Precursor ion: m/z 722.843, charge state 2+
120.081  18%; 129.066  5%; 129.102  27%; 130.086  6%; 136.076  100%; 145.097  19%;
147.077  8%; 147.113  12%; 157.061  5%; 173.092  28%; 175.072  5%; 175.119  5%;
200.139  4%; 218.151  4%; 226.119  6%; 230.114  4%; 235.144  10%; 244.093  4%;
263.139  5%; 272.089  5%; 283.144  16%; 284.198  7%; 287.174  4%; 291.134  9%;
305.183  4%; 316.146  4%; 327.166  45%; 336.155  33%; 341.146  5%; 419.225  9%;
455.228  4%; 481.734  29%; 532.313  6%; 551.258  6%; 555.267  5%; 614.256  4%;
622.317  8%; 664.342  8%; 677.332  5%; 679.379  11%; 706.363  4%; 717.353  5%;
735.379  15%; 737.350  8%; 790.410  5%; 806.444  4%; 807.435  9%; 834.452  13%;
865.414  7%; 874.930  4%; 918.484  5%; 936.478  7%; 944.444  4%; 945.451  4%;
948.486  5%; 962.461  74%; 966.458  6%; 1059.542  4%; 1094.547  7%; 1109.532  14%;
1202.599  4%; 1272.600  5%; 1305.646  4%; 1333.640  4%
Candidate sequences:
* TAYFPQDC[Carbamidomethyl]LTTK [99%]
Molecular formula: C64H97N15O21S; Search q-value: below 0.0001; Organism: Dicentrarchus labrax; Neutral mass: 1443.671 Da; Order not shown by the fragments: T1-A2, C8-T11
Peaks accounted for: 147.113 -> y1, 622.317 -> y5, 737.350 -> y6, 865.414 -> y7, 962.461 -> y8, 481.734 -> y8²⁺, 1109.532 -> y9, 555.267 -> y9²⁺, 1272.600 -> y10, 173.092 -> b2, 336.155 -> b3, 129.102 -> y1-H2O, 130.086 -> y1-NH3, 944.444 -> y8-H2O, 145.097 -> a2, 226.119 -> int(PQ), 244.093 -> int(QD), 341.146 -> int(PQD), 614.256 -> int(PQDC[Carbamidomethyl]L), 120.081 -> imm. F, 136.076 -> imm. Y, 945.451 -> y8-H2O iso1

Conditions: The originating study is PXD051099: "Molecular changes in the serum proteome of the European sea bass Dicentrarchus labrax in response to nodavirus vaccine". The sample is from Dicentrarchus labrax. Conditions of this sample: material: blood serum. Digestion: trypsin. For these measurements the instrument was Orbitrap Exploris 480.